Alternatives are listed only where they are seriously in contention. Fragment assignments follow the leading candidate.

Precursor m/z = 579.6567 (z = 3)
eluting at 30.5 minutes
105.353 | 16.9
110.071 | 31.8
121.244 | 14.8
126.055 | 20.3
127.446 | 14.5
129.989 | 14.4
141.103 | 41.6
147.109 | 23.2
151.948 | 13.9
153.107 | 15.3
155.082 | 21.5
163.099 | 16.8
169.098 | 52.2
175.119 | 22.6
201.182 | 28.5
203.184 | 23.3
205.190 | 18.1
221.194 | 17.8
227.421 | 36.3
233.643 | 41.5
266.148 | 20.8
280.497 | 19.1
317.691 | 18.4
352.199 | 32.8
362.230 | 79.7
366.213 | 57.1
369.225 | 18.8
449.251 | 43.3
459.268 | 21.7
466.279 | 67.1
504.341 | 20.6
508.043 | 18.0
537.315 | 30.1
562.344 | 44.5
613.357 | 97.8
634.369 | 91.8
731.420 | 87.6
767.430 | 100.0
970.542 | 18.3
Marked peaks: 175.12 -> y1, 369.23 -> y3, 466.28 -> y4, 233.64 -> y4++, 537.32 -> y5, 634.37 -> y6, 317.69 -> y6++, 731.42 -> y7, 366.21 -> y7++, 970.54 -> y10, 362.23 -> b1, 613.36 -> b4, 767.43 -> b6, 352.20 -> y3-NH3, 449.25 -> y4-NH3, 141.10 -> int(PA-CO), 155.08 -> int(PG), 169.10 -> int(PA), 266.15 -> int(APP)
Top hit: [+304.2054]-GPPGPGPAAPPAPPPR
Chance of being right: 0.90
PTMs: an iTRAQ 8-plex tag on the N-terminus | Formula: C73[13C]7H125N22[15N]O20 | Calculated monoisotopic mass: 1735.9676 Da | Precursor mass error: -11.1 ppm | Organism: Capra hircus | Measured neutral mass: 1735.948 Da | Order not shown by the fragments: P2-G4, P5-G6, P7-A9

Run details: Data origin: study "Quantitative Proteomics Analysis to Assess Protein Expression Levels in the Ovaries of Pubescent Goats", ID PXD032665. Organism: Capra hircus. Sample details: strain: Anhui white goat; material: ovary; itraq mix: prepubertal and pubertal ovaries. Digested with trypsin. MS used: Q Exactive HF.